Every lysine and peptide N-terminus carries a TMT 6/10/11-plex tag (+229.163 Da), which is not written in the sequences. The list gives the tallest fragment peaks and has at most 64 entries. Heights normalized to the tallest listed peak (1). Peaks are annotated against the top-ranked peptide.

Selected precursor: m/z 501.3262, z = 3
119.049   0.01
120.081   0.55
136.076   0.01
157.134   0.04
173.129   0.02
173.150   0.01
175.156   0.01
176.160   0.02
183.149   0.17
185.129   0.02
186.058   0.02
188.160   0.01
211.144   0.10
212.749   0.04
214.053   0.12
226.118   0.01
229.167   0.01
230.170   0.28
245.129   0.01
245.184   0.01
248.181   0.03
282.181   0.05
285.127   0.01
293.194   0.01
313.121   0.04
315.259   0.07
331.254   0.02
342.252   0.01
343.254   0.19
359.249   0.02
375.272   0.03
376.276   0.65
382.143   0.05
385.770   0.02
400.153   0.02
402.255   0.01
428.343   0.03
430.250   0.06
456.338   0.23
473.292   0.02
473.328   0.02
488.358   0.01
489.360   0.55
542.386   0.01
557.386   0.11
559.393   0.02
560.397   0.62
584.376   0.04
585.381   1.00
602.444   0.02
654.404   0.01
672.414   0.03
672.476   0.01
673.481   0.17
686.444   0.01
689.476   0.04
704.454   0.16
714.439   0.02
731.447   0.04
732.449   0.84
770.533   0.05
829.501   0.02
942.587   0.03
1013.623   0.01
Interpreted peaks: [(120.081, "imm. F"), (157.134, "int. LA-CO"), (183.149, "int. PL-CO"), (185.129, "int. LA"), (211.144, "int. PL"), (230.170, "cleaved tag"), (245.129, "int. FP"), (245.184, "y2(2+)"), (282.181, "int. PLA"), (315.259, "a1"), (343.254, "b1"), (359.249, "y1-NH3"), (376.276, "y1"), (385.770, "y5(2+)"), (428.343, "a2"), (456.338, "b2"), (489.360, "y2"), (542.386, "y3-H2O"), (557.386, "a3"), (560.397, "y3"), (585.381, "b3"), (673.481, "y4"), (704.454, "a4"), (714.439, "b4-H2O"), (732.449, "b4"), (770.533, "y5"), (829.501, "b5"), (942.587, "b6"), (1013.623, "b7")]
Leading candidate: LLEFPLALK 0.99
Modified residues: only the fixed ones
Calculated mass: 1500.9685 Da
Error: -7.8 ppm
Cleavages seen: 8 of 8
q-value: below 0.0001
Source protein: Stress-induced-phosphoprotein 1 (STIP1, F7E1X2)
Observed mass: 1500.957 Da
Order not fixed by the main ion series: none

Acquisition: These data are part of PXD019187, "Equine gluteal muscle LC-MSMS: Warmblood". The specimen is from Equus caballus. Conditions of this sample: strain: Warmblood; material: gluteus medius muscle; mixed groups: myofibrillar myopathy and control horses in one TMT10 set; extract: RIPA buffer protein extract, tryptic peptides. Peptides were generated by digestion with trypsin. Acquisition instrument: Q Exactive HF.